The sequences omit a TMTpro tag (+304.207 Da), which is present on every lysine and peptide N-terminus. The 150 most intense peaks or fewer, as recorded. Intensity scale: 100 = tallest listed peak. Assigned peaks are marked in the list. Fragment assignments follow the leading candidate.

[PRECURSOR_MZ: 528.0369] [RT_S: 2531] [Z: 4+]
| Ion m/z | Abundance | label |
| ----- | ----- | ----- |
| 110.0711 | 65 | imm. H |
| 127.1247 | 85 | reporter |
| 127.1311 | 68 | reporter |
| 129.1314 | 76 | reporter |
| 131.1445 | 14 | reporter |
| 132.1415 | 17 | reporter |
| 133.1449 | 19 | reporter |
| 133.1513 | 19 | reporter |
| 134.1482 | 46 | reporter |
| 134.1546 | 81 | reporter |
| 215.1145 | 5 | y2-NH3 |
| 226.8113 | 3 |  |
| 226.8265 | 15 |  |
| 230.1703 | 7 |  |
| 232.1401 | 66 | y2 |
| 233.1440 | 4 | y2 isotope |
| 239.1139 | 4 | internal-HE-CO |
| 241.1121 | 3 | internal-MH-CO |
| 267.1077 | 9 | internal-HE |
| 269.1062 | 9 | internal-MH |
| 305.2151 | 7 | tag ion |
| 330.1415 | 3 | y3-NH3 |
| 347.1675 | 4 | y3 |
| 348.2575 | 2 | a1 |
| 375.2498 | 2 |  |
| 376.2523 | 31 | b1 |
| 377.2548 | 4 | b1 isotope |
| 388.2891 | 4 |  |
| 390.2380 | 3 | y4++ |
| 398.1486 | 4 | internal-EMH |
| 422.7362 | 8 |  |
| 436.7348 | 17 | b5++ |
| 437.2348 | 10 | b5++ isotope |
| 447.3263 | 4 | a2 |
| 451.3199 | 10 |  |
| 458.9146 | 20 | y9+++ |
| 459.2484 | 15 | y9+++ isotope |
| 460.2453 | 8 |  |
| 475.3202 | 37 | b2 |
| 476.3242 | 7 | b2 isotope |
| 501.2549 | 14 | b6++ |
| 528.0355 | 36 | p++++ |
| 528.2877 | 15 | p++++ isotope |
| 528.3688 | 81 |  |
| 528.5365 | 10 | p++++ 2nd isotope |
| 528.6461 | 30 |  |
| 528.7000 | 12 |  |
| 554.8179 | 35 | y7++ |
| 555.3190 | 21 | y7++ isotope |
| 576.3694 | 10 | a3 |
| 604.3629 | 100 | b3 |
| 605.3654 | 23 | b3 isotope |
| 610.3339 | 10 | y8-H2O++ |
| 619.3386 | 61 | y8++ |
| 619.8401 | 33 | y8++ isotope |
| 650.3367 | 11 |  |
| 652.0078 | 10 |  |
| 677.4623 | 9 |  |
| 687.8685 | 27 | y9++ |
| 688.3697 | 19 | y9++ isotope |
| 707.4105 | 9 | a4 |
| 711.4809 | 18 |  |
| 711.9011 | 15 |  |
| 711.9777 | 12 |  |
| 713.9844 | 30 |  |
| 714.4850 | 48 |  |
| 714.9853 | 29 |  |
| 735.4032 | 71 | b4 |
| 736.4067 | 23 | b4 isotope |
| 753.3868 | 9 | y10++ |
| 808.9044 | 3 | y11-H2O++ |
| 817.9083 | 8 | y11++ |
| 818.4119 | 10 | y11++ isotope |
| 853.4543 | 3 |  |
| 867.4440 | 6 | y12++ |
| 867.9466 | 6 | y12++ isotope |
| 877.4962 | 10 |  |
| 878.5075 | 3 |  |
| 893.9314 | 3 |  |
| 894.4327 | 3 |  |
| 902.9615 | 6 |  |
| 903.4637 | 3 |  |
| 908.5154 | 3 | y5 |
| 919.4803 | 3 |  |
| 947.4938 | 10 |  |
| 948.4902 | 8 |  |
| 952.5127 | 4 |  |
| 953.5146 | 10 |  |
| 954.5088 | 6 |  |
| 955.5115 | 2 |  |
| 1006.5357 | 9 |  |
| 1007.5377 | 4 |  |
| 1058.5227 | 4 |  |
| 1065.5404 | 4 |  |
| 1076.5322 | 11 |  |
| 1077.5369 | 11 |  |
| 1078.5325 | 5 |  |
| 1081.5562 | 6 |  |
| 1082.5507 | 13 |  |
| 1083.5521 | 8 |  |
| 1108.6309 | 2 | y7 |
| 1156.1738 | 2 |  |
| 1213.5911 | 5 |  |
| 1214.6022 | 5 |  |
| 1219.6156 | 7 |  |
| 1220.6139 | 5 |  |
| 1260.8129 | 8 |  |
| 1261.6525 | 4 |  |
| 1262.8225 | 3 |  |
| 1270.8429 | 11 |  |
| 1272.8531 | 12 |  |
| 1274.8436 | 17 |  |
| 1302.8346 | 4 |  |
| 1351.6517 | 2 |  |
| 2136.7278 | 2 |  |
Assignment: AVEMHETVEKDGR
Confidence: 99%
Mods: only the fixed ones | Share of listed intensity explained: 69% | Protein: Copper chaperone PCu(A)C (Bd3224, Q6MID7) | Position in protein: 67-79 | Observed mass: 2108.118 Da | Order taken from the database: T7-V8, G12-R13

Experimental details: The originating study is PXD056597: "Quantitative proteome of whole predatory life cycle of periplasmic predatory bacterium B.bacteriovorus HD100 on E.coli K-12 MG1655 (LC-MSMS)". Organism of origin: Bdellovibrio bacteriovorus HD100. Experimental condition: strain: HD100 and K-12 MG1655; material: cell pellet; genotype: wild type; medium: Ca/HEPES buffer. Enzyme: trypsin. Instrument: Orbitrap Fusion Lumos.